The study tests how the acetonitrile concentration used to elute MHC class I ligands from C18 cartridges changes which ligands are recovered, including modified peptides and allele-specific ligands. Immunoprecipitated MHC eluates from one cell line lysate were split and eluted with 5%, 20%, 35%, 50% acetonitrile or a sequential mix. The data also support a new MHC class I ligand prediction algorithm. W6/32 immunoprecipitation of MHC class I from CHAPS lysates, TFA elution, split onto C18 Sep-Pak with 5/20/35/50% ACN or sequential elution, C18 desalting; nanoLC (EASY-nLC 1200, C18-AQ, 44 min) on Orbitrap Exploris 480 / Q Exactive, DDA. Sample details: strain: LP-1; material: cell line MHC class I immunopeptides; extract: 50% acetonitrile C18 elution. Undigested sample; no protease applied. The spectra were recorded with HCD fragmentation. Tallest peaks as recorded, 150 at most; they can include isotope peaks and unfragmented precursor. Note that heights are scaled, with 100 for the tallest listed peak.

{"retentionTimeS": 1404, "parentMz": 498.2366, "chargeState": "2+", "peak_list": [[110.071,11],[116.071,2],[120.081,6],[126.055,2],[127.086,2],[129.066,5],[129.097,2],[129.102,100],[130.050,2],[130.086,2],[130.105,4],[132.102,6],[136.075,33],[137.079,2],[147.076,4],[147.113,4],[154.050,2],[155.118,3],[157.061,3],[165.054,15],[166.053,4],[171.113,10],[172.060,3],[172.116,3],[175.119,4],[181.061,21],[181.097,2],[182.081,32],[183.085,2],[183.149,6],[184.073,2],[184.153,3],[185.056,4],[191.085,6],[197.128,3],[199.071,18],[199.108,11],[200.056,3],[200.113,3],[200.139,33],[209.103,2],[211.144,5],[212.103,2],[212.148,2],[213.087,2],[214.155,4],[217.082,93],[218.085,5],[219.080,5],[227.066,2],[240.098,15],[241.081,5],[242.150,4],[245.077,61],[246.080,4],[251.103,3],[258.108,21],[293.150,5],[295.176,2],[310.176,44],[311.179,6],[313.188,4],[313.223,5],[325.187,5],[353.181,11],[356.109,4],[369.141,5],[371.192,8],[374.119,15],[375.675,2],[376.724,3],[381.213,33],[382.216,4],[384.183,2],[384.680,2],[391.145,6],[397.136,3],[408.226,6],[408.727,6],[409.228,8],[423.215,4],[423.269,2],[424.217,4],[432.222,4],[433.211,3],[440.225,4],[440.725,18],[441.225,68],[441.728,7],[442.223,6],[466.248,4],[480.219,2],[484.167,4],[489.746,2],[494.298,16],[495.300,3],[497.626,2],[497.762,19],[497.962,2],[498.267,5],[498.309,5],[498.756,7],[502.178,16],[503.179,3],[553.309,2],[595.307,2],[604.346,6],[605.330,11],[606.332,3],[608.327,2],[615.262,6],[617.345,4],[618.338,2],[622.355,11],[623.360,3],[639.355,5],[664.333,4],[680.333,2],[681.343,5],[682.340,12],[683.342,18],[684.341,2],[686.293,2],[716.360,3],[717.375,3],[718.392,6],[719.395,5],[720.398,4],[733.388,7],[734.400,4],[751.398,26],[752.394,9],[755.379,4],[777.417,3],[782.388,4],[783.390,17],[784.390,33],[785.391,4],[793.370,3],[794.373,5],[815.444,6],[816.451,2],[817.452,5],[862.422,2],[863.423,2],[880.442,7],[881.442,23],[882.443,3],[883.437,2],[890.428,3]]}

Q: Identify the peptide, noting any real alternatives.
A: DEEQIAKY
Est. probability: 99%
Alternatives: none found

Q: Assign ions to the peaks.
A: a2 217.08; b2 245.08; y2 310.18; y3 381.21; Y immonium 136.08; y1 182.08; y6 751.40; y7(2+) 440.73; b4 502.18; y4 494.30; b3 374.12; y5 622.36; y5-NH3 605.33; internal-EQI-H2O 353.18; internal-EQI 371.19; y7 880.44; y6-H2O 733.39; b5 615.26; y2 isotope 311.18; y2-NH3 293.15; a2 isotope 218.09; internal-IAK 313.22; y3 isotope 382.22; b3-H2O 356.11; b4-H2O 484.17; internal-QIA 313.19; b2 isotope 246.08; y4 isotope 495.30; y5-NH3 isotope 606.33; y5 isotope 623.36; b4 isotope 503.18; b2-H2O 227.07; y1 isotope 183.09; y7-H2O 862.42; b6 686.29; y7-H2O isotope 863.42; Y immonium isotope 137.08

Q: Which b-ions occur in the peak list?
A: b2, b3, b4, b5 and b6.

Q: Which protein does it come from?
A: ESF1 homolog (ESF1, Q9H501), residues 575 to 582.

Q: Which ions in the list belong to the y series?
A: y1, y2, y3, y4, y5, y6 and y7.